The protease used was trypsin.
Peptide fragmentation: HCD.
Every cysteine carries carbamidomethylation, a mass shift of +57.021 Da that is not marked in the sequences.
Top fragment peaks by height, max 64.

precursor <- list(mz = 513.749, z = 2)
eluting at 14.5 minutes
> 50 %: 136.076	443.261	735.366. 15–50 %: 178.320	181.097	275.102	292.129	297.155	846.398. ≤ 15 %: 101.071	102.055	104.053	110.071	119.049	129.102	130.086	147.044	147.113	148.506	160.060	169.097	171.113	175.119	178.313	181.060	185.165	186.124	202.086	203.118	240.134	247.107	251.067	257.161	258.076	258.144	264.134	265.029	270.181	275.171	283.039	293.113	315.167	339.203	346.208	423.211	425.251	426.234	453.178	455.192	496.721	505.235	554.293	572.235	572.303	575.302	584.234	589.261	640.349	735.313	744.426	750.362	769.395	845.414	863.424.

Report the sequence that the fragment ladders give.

Given a precursor m/z of 513.749 and a charge of 2+, the neutral mass equals 1025.483 Da.

y series, C-terminal residue first, counted from water plus a proton (19.018):
y1 147.113: +128.095 = K
y2 275.171: +128.058 = Q
y3 346.208: +71.037 = A
y4 443.261: +97.053 = P
y5 572.303: +129.042 = E
y6 735.366: +163.063 = Y
y7 863.424: +128.058 = Q
The gap from the last y ion to the whole peptide (MH+) is 163.07, which corresponds to Y

Beginning at a proton (1.007), read the b ions from the N-terminus:
b2 292.129: +291.122 = possibly Q + Y
b3 455.192: +163.063 = Y
b4 584.234: +129.042 = E

With a calculated mass of 1025.482 Da, YQYEPAQK is the matched peptide.

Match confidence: 99%
Peak labels:
imm Q: 101.071
imm E: 102.055
y1-H2O: 129.102
y1-NH3: 130.086
imm Y: 136.076
y1: 147.113
int(PA): 169.097
y2-H2O: 257.161
y2-NH3: 258.144
a2: 264.134
b2-NH3: 275.102
y2: 275.171
b2: 292.129
int(YE): 293.113
int(PAQ): 297.155
y3: 346.208
y7-H2O++: 423.211
y4-H2O: 425.251
y4-NH3: 426.234
y4: 443.261
b3: 455.192
prec-NH3++: 505.235
y5-H2O: 554.293
y5: 572.303
b4: 584.234
y6: 735.366
y7-H2O: 845.414
y7-NH3: 846.398
y7: 863.424